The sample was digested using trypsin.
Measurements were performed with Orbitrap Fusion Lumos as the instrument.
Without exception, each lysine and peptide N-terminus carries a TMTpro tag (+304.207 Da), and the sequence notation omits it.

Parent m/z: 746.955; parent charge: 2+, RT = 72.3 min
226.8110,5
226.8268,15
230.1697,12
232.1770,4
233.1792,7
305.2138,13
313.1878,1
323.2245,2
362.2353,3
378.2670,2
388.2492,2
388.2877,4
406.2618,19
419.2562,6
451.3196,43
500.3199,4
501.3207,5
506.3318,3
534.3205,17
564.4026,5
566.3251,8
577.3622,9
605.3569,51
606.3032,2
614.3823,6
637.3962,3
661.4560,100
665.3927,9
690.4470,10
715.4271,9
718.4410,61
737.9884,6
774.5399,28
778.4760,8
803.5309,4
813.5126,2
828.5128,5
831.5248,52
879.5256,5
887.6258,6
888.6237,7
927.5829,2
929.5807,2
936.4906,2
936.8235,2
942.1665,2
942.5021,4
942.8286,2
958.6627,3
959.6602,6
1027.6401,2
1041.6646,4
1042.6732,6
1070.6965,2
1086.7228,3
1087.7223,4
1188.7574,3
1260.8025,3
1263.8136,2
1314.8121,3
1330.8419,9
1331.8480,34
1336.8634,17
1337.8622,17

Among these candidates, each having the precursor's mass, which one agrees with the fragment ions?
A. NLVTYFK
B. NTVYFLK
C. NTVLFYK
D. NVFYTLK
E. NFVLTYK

Candidate E. Count of matched b and y ions: 2 for A, 3 for B, 4 for C, 5 for D and 10 for E.

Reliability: near certain, 99%
Fragment ions:
m/z 451.32: y1
m/z 614.38: y2
m/z 715.43: y3
m/z 828.51: y4
m/z 927.58: y5
m/z 419.26: b1
m/z 566.33: b2
m/z 665.39: b3
m/z 778.48: b4
m/z 879.53: b5
m/z 637.40: a3
m/z 305.21: cleaved tag
Likely interfering peptide: TQAILPLK, 2+, precursor 746.49. Ions: b2 534.32, y2 564.40, b3 605.36, y3 661.46, b4 718.44, y4 774.54, b5 831.52, y5 887.63, y6 958.66, b7 1041.66, y7 1086.72